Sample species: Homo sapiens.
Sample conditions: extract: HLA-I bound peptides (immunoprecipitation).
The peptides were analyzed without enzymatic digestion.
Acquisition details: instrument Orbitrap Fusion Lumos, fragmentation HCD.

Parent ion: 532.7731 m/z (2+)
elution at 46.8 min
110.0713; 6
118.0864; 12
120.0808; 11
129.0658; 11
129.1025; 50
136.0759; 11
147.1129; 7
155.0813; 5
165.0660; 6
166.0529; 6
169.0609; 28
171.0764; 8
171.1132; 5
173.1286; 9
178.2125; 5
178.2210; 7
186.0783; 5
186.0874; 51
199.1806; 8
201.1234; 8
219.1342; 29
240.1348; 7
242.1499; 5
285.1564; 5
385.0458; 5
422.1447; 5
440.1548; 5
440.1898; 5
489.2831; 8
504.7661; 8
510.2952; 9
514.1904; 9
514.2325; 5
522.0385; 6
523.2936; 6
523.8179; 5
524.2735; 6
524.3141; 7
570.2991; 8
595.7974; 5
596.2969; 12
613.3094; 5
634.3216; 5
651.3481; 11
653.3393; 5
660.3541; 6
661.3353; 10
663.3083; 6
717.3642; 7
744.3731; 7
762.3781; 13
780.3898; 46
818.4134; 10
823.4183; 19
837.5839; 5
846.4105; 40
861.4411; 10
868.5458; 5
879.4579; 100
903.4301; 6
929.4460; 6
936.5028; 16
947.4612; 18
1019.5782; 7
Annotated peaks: y1 +V (118.0864), y2 +T (219.1342), y5 +RFE (651.3481), y6 +E (780.3898), y7 +V (879.4579), b2 +GQ (186.0874), b3 +V (285.1564), b5 +ER (570.2991), b6 +F (717.3642), b7 +E (846.4105), b8 +T (947.4612), y2-H2O (201.1234), y5-NH3 (634.3216), y6-H2O (762.3781), y7-H2O (861.4411), b2-NH3 (169.0609), b8-H2O (929.4460), a7 (818.4134), F immonium (120.0808)
Peptide call: GQVERFETV, almost certain
Modified residues: none; Chemical formula: C46H73N13O16; Precursor error: +1.7 ppm; Intensity explained: 54%; Cleavages seen: 7 of 8; Source protein: Interleukin-6 receptor subunit beta (IL6ST, P40189); Residues: 883-891; Species: Homo sapiens; Neutral mass: 1063.532 Da; Order not fixed by the main ion series: G1-Q2